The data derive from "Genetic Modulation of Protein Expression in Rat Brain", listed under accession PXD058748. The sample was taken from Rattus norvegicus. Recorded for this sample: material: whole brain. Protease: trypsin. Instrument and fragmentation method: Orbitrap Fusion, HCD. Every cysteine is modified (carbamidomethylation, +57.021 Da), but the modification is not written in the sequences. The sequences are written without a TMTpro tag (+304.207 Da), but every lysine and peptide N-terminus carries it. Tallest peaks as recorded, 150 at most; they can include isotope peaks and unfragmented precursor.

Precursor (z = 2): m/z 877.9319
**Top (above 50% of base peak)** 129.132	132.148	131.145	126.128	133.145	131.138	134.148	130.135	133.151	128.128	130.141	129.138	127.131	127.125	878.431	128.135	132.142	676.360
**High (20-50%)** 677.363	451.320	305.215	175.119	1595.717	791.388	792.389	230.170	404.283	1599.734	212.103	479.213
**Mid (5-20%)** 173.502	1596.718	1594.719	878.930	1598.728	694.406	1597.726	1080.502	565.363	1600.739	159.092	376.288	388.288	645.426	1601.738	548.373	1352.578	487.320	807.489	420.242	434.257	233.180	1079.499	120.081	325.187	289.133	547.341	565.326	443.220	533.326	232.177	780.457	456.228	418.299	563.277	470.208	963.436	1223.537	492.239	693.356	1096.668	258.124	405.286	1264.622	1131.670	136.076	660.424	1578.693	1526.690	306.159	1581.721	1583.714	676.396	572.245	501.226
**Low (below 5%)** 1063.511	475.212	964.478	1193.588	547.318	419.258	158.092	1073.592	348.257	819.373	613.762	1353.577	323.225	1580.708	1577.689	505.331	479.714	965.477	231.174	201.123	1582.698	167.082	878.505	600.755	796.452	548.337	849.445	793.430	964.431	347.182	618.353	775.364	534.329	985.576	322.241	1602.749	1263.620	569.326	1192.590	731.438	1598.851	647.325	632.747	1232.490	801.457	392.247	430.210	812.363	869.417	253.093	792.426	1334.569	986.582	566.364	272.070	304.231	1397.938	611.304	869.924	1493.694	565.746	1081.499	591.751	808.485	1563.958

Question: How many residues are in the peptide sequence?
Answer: 12 residues long.

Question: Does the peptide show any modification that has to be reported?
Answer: None.

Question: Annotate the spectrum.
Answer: y1 = 175.119; y2 = 306.159; y3 = 492.239; y4 = 563.277; y5 = 676.360; y6 = 791.388; y8 = 963.436; b1 = 404.283; b2 = 533.326; b3 = 693.356; b4 = 792.426; b5 = 849.445; b6 = 964.478; b7 = 1079.499; b8 = 1192.590; b9 = 1263.620; y1-NH3 = 158.092; y2-NH3 = 289.133; y3-NH3 = 475.212; a1 = 376.288; a2 = 505.331; precursor-NH3 2+ = 869.417; imm W = 159.092; tag ion = 305.215; reporter = 126.128; reporter = 127.125; reporter = 127.131; reporter = 128.128; reporter = 128.135; reporter = 129.132; reporter = 129.138; reporter = 130.135; reporter = 130.141; reporter = 131.138; reporter = 131.145; reporter = 132.142; reporter = 132.148; reporter = 133.145; reporter = 133.151; reporter = 134.148; b1 isotope = 405.286; b2 isotope = 534.329; y5 isotope = 677.363; y6 isotope = 792.389; precursor-NH3 2+ isotope = 869.924; y8 isotope = 964.431; b6 isotope = 965.477; b8 isotope = 1193.588

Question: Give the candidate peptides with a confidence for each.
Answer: VECVGDDIAWMR - 0.99

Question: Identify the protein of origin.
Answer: Phosphoenolpyruvate carboxykinase [GTP], mitochondrial (Pck2, F1LQJ7), residues 350 to 361 (not unique: other genes encoding it, 1).